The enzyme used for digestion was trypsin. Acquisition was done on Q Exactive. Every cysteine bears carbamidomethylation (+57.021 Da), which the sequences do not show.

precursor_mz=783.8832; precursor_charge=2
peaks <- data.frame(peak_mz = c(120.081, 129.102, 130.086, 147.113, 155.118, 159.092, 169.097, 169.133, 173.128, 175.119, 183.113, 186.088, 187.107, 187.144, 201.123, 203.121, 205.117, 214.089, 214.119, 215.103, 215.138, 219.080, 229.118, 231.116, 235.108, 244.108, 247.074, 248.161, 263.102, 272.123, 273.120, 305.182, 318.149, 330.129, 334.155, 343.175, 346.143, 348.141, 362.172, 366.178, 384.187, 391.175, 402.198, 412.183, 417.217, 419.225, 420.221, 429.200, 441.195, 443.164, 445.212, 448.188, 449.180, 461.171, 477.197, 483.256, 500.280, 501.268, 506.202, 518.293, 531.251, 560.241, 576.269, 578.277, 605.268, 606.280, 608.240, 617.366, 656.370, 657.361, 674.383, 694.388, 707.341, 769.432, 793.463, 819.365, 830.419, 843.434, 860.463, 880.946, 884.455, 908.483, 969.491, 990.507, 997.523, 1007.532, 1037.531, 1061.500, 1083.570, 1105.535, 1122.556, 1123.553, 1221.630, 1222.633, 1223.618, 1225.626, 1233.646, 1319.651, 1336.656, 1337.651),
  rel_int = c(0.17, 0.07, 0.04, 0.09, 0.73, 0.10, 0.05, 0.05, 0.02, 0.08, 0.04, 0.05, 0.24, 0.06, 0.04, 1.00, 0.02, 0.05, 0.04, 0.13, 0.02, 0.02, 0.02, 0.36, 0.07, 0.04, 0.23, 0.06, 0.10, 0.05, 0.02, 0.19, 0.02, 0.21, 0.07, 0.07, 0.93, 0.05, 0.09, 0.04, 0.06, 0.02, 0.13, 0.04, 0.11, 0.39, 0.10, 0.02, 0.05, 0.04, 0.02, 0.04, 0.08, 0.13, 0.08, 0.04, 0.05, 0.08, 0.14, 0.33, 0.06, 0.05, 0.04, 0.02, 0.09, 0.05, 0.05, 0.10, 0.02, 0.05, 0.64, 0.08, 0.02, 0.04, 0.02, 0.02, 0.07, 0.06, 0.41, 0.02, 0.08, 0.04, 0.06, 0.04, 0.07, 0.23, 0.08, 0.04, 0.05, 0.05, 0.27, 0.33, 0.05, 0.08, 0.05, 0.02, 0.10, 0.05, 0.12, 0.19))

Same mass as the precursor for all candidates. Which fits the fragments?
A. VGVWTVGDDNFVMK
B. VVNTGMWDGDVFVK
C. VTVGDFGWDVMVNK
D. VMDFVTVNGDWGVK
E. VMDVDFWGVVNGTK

(E)
A count of matched b and y ions gives 1 for A, 2 for B, 2 for C, 5 for D and 16 for E.

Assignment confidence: 0.99
Fragment assignments:
203.121,a2
346.143,b3
674.383,y7
860.463,y8
419.225,y4
231.116,b2
518.293,y5
1123.553,y10 13C
1122.556,y10
187.107,DV-CO internal
1007.532,y9
247.074,MD internal
330.129,DVD internal
305.182,y3
1337.651,y12 13C
120.081,imm. F
506.202,DFWG internal
461.171,MDVD internal
215.103,DV internal
402.198,y4-NH3
1336.656,y12
417.217,a4
159.092,imm. W
263.102,DF internal
420.221,y4 13C
617.366,y6
147.113,y1
362.172,VDF internal
477.197,DVDF internal
501.268,y5-NH3
449.180,DFW internal
129.102,y1-H2O
334.155,FW internal
235.108,DF-CO internal
343.175,WGV internal
248.161,y2
843.434,y8-NH3
500.280,y5-H2O
1221.630,y11
560.241,b5
657.361,y7-NH3
1105.535,y10-NH3
130.086,y1-NH3
244.108,WG internal
990.507,y9-NH3
214.119,VN internal
273.120,NGT internal
219.080,MD-CO internal
391.175,FWG internal
656.370,y7-H2O
445.212,b4
318.149,a3